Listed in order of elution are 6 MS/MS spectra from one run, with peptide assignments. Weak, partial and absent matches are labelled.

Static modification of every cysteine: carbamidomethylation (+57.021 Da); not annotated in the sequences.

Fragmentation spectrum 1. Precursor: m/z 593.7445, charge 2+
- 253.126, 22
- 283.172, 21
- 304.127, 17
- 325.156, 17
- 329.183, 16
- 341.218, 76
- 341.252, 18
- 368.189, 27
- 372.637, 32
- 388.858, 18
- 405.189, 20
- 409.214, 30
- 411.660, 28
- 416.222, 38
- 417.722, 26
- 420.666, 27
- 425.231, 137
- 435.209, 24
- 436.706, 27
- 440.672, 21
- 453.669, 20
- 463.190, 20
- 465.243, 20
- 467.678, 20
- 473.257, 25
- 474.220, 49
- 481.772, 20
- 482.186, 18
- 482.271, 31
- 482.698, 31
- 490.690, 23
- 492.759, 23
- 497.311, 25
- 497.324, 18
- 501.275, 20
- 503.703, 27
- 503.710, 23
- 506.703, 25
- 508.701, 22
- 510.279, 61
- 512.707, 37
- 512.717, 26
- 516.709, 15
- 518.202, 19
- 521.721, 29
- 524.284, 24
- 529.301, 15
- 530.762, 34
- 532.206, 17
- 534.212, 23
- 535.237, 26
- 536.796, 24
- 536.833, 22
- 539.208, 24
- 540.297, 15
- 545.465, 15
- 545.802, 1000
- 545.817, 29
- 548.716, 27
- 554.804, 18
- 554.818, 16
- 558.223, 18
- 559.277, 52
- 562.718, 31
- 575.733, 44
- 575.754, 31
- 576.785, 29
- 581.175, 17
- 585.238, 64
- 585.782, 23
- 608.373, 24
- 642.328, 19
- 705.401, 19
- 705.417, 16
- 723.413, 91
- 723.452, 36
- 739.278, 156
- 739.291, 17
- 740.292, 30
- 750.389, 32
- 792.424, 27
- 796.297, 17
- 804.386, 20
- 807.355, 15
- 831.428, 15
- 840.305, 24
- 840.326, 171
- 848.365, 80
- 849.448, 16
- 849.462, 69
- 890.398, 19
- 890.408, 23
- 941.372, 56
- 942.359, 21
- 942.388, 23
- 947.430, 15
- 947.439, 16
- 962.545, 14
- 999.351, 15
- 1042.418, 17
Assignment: GSTTTY[+79.9663]SSFR (98%)
Formula: C47H72N13O21P
Explained intensity: 13%
Species: Homo sapiens
Peaks accounted for:
ion	m/z
y(3)	409.214
y(6)-H2O^2	411.660
y(6)^2	420.666
y(8)-H2O^2	512.707
y(5)	739.278
y(6)	840.326
y(7)	941.372
y(8)	1042.418

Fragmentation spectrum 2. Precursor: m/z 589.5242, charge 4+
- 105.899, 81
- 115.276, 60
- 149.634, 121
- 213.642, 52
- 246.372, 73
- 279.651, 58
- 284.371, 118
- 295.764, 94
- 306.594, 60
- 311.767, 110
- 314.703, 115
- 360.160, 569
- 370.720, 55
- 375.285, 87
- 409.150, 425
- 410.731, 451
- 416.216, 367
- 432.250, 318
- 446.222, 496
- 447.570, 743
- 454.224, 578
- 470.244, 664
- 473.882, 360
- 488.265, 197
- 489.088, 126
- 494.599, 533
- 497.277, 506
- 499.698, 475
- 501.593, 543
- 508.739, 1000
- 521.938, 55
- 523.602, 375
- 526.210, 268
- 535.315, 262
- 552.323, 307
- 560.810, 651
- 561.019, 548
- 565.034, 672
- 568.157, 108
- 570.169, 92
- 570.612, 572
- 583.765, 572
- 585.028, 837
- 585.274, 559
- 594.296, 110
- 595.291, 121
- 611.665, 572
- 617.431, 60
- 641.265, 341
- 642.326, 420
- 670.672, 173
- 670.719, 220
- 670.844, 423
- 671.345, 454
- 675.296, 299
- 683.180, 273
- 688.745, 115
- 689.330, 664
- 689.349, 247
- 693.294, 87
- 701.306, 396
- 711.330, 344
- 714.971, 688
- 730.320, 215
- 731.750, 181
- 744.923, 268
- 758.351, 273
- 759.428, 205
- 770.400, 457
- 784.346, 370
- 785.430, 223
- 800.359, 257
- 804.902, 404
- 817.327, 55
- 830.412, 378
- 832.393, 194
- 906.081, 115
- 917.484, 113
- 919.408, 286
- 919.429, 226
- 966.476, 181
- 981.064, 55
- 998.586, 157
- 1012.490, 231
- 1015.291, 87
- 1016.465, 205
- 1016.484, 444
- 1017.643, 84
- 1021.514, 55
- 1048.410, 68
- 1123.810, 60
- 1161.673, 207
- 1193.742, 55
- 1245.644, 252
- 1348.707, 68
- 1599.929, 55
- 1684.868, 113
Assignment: TRS[+79.9663]PKS[+79.9663]PTPVKPTEPCTPSK (50%); else T[+79.9663]RSPKS[+79.9663]PTPVKPTEPCTPSK (25%); else none of these (25%)
Peaks accounted for (first sequence):
ion	m/z
b(6)-H3PO4^2	360.160
b(6)^2	409.150
y(4)	432.250
y(12)^3	447.570
b(8)-NH3^2	499.698
y(9)^2	508.739
b(5)-H3PO4	552.323
parent-H3PO4^4	565.034
parent-H2O^4	585.028
parent-NH3^4	585.274
y(12)^2	670.844
y(12)^2+i	671.345
y(6)	689.330
y(7)-H2O	800.359
y(8)	919.429
b(18)-H3PO4^2	1012.490
y(9)	1016.465

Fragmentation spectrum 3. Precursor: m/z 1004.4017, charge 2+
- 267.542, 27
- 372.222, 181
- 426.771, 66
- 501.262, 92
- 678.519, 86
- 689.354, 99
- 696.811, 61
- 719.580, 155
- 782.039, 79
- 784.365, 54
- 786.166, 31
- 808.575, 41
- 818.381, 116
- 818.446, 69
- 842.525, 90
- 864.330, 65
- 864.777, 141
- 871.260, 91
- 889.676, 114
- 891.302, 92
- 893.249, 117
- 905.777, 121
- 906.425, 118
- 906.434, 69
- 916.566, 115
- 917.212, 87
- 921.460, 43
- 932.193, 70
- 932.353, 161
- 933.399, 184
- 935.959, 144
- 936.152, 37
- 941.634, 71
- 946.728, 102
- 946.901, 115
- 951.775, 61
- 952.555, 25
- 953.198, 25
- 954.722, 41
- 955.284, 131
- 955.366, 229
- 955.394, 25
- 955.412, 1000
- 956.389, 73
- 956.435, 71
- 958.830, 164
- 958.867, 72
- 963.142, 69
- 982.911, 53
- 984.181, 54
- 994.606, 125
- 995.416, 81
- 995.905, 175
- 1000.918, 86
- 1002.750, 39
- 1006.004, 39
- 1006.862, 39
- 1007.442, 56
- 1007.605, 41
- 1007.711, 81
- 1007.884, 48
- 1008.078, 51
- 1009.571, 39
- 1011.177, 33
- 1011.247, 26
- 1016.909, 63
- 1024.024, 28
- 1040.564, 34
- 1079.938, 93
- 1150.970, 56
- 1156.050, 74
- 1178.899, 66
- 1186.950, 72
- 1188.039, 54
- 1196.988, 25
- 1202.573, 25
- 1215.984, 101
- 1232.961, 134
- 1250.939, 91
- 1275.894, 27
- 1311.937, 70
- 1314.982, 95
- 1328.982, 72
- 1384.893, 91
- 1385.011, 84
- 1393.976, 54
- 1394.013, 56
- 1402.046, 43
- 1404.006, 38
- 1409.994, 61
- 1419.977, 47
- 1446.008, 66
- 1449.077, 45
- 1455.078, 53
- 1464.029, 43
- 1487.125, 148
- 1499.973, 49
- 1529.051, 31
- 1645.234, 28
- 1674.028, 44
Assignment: S[+79.9663]RPTSEGS[+79.9663]DIESTEPQK (60%); else S[+79.9663]RPTS[+79.9663]EGSDIESTEPQK (15%); else S[+79.9663]RPT[+79.9663]SEGSDIESTEPQK (5%); else none of these (20%)
Species: Homo sapiens
Peaks accounted for (first sequence):
ion	m/z
y(3)	372.222
y(4)	501.262
y(6)	689.354
y(7)	818.381
b(8)-H3PO4	864.330
parent-H3PO4^2	955.412
parent-NH3^2	995.905

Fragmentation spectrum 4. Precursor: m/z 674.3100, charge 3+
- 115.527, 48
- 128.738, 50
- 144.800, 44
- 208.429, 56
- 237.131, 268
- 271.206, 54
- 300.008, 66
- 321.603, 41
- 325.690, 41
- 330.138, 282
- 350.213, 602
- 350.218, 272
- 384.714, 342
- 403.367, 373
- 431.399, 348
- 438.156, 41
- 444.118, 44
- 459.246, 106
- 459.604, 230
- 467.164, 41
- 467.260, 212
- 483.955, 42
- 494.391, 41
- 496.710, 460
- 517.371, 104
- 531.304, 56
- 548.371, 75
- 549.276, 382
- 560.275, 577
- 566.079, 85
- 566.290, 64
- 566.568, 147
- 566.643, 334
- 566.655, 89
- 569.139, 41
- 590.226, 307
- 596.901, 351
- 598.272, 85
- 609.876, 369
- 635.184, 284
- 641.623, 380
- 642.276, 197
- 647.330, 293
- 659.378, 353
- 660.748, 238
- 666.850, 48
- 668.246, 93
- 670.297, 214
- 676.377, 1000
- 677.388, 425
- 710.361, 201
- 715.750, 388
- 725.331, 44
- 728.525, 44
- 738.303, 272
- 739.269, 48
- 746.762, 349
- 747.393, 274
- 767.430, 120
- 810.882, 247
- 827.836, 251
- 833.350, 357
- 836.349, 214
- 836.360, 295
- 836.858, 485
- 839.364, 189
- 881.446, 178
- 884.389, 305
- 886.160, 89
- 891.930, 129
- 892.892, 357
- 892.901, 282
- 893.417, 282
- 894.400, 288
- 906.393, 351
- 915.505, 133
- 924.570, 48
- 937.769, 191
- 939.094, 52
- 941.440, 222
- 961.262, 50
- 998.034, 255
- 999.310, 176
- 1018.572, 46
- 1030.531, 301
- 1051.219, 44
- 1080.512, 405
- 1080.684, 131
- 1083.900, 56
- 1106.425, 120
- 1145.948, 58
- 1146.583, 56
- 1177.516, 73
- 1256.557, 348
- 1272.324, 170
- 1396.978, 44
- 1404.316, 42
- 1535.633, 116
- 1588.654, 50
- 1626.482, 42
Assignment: VHLPTQPAADTY[+79.9663]SEFHK (75%); else VHLPTQPAADTYS[+79.9663]EFHK (15%)
Species: Homo sapiens
Peaks accounted for (first sequence):
ion	m/z
b(2)	237.131
b(3)	350.218
y(4)	560.275
b(11)^2	566.290
b(6)	676.377
y(14)-NH3^2	827.836
y(14)^2	836.360
y(14)^2+i	836.858
y(15)-NH3^2	884.389
y(15)^2	892.901
b(9)	915.505
b(10)	1030.531
y(8)	1106.425

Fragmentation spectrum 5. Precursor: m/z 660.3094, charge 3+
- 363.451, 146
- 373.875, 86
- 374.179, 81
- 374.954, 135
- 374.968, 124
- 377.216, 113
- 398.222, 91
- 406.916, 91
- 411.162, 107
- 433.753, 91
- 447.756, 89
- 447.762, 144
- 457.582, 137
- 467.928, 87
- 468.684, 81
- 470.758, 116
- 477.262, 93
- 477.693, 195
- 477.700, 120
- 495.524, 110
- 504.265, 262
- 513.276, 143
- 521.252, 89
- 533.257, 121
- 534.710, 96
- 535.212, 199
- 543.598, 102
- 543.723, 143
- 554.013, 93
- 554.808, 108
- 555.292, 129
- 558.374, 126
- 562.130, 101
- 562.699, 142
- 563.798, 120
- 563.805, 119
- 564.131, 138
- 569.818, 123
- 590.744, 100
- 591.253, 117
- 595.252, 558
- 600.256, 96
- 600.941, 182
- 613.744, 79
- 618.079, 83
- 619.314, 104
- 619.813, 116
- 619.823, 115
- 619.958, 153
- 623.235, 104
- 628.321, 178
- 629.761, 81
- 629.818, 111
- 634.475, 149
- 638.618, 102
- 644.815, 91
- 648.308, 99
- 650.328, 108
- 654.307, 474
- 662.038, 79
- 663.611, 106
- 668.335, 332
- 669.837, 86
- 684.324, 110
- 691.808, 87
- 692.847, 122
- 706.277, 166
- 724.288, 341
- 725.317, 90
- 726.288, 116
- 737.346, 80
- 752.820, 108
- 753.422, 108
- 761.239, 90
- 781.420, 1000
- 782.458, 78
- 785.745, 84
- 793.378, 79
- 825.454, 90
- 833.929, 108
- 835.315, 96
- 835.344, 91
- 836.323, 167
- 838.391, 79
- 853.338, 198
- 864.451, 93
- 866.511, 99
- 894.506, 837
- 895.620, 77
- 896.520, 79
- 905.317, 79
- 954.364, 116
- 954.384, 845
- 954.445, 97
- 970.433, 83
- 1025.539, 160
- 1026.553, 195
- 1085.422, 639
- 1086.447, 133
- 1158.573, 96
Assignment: SERPPTILMTEEPSS[+79.9663]PK (90%); else SERPPTILMTEEPS[+79.9663]SPK (10%)
Formula: C81H136N21O32PS
Explained intensity: 52%
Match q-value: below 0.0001
Species: Homo sapiens
Peaks accounted for (first sequence):
ion	m/z
y(3)	411.162
b(8)^2	447.756
y(8)-H2O^2	468.684
y(8)^2	477.693
b(9)-H2O^2	504.265
b(9)^2	513.276
y(9)-NH3^2	534.710
b(10)-NH3^2	555.292
b(10)^2	563.798
y(10)-H2O^2	590.744
y(10)-NH3^2	591.253
y(5)	595.252
b(11)-H2O^2	619.314
b(11)-NH3^2	619.813
b(11)^2	628.321
b(6)-H2O	650.328
parent-H2O^3	654.307
b(6)	668.335
b(12)-NH3^2	684.324
b(12)^2	692.847
y(6)-H2O	706.277
y(6)	724.288
a(7)	753.422
b(7)	781.420
y(7)-H2O	835.315
y(7)	853.338
a(8)	866.511
b(8)	894.506
y(8)	954.384
b(9)	1025.539
y(9)	1085.422

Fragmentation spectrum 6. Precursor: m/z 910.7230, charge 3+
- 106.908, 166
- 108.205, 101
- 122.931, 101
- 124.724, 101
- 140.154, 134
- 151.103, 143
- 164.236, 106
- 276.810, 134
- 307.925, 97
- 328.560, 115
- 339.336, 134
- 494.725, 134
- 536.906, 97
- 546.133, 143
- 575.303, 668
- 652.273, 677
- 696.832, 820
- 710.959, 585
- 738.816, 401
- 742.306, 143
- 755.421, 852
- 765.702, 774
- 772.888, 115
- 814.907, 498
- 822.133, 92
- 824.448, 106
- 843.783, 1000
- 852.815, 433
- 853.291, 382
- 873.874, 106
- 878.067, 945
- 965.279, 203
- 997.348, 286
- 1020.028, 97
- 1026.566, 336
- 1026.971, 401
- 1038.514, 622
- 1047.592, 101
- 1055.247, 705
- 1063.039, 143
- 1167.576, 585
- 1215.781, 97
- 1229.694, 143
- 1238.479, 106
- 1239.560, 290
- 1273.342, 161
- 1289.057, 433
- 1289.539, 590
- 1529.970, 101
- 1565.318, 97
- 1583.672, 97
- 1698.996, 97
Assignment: no peptide assigned

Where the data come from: organism=Homo sapiens. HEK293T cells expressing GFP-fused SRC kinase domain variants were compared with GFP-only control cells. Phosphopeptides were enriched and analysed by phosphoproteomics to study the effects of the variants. Experimental condition: strain: HEK293T; material: cell lysate; extract: TiO2 phosphopeptide enrichment. Proteins were cut into peptides with trypsin.